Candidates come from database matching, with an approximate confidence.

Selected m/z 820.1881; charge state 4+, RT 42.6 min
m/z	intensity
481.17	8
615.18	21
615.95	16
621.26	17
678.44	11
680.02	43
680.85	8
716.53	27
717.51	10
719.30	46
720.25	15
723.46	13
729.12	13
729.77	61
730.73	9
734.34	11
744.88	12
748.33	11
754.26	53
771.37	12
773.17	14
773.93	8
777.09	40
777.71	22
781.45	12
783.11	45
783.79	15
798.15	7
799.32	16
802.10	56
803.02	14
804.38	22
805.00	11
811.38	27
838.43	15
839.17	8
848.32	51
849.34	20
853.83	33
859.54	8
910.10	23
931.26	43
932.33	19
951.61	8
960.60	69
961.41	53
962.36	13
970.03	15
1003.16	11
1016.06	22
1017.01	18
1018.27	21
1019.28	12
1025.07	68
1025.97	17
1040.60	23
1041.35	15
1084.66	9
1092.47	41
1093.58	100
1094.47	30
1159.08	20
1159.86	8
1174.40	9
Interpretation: [+229.1629]-FIMLNLMHETTDK[+229.1629]NLSPDGQYVPR
Probability correct: 0.99
Lower-ranked matches: none found
PTMs: a TMT 6/10/11-plex tag on the N-terminus and a TMT 6/10/11-plex tag on K13; Chemical formula: C140[13C]8H235N35[15N]2O42S2; Precursor mass error: +5.9 ppm; Intensity explained: 56%; Backbone bonds with an ion: 13 of 23; Source protein: Anterior gradient protein 3 (AGR3, Q8TD06); Protein positions: 95-118; Precursor neutral mass: 3276.723 Da; Order not fixed by the main ion series: F1-M3, K13-L15, P17-D18, G19-R24
Peak identities:
b6++ 481.17
b8++ 615.18
b3+ 621.26
b9++ 680.02
y6+ 719.30
y6+ isotope 720.25
b4+ 734.34
b15+++ 754.26
b16+++ 783.11
y12++ 802.10
b12++ 838.43
b5+ 848.32
b5+ isotope 849.34
b18+++ 853.83
y13++ 859.54
y14++ 910.10
y8+ 931.26
y8+ isotope 932.33
y15++ 960.60
y9+ 1018.27
y9+ isotope 1019.28
y16++ 1025.07
b7+ 1092.47
y17++ 1093.58
y18++ 1159.08

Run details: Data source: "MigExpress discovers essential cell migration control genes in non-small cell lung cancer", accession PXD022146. Sample: Homo sapiens. Cleavage enzyme: trypsin. Instrument = Orbitrap Fusion Lumos; fragmentation = CID. Fragment masses are of low resolution, good to about 0.5 m/z.